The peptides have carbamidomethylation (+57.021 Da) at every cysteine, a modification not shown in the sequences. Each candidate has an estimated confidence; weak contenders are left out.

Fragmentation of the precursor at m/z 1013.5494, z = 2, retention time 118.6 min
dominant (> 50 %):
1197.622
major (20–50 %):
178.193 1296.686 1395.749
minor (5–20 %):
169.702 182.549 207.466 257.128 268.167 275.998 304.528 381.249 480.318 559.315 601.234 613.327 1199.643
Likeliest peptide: SYPGLLVVPQAVQDSSLPR
Assignment confidence: 60%
Not ruled out: something else - 40%
Observed mass: 2025.084 Da
Peak annotations:
int(PGL) 268.167
int(PGLL) 381.249
int(PGLLV) 480.318
y(5) 559.315
b(6)-H2O 613.327
y(11) 1197.622
y(12) 1296.686
y(13) 1395.749

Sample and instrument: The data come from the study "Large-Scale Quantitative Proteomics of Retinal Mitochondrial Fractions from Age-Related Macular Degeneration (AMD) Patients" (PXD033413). Sample from Homo sapiens. The proteins underwent trypsin digestion. Acquisition instrument: Orbitrap Fusion Lumos.